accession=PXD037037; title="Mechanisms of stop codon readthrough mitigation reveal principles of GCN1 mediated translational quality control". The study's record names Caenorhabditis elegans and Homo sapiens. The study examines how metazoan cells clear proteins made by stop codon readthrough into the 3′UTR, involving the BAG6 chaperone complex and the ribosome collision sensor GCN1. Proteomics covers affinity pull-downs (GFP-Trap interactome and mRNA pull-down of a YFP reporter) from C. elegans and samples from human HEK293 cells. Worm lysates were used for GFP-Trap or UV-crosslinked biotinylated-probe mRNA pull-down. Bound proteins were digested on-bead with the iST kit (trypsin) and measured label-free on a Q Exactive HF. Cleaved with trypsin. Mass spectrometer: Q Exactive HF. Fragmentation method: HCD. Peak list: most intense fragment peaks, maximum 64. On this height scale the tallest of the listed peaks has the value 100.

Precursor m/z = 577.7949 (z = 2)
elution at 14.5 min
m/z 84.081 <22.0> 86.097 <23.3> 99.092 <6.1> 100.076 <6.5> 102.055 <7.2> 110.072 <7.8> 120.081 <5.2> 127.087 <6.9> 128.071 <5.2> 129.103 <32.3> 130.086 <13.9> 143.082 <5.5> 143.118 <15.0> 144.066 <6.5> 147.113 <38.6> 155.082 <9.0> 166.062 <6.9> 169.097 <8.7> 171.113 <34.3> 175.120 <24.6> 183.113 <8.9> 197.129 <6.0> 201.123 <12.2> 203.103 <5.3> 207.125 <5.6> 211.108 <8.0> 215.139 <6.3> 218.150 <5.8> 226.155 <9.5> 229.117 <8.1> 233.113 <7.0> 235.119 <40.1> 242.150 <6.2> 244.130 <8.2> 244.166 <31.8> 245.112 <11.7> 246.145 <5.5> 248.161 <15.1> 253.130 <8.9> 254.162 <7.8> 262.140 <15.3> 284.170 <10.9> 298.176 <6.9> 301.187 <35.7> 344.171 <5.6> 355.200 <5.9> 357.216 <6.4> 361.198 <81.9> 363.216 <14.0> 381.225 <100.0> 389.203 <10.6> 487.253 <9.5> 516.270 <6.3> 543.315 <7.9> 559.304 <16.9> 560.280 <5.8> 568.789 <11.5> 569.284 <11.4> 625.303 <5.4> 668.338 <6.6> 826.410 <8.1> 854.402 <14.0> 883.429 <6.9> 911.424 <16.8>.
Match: PREGVEGEGPK
P(correct): 99%
Lower-ranked matches: none in contention
Theoretical neutral mass: 1153.5728 Da; Intensity explained: 32%; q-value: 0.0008; Measured neutral mass: 1153.575 Da
Fragment assignments: {"147.113": "y1", "301.187": "y3", "129.103": "y1-H2O", "244.166": "y2", "84.081": "Imm-K-NH3", "911.424": "b9", "854.402": "b8", "130.086": "y1-NH3", "568.789": "p-H2O++", "569.284": "p-NH3++", "226.155": "y2-H2O", "487.253": "y5", "244.130": "y5++", "826.410": "a8", "254.162": "b2", "102.055": "Imm-E", "883.429": "a9", "668.338": "b6"}